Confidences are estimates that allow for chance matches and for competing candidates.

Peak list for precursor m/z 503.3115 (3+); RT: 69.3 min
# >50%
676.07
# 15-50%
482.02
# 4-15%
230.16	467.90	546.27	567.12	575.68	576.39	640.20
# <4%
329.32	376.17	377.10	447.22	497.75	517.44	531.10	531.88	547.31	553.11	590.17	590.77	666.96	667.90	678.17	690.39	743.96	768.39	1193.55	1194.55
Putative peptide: (tmt)-VANIIAEVAK(tmt) plus a sodium ion in place of a proton (+21.982 Da), site not determined
Estimated probability: 40%
Peak annotations: 376.17 -> y1 | 377.10 -> y1 13C | 447.22 -> y2 | 482.02 -> b7^2+ | 497.75 -> y7^2+ | 546.27 -> y3 | 547.31 -> y3 13C | 567.12 -> b9^2+ | 590.77 -> y9^2+ | 768.39 -> y5

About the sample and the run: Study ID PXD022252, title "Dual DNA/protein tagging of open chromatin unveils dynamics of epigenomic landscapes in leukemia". The sample analysed here came from Homo sapiens. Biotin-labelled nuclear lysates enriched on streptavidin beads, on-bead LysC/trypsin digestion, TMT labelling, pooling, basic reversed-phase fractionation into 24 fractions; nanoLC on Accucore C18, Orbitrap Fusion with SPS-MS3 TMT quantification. Recorded for this sample: material: nuclear lysate; extract: streptavidin enrichment of biotin-tagged chromatin proteins. Proteolytic enzyme: trypsin. Precursors were fragmented using CID; instrument: LTQ Orbitrap. MS2 resolution: low (0.5 m/z tolerance).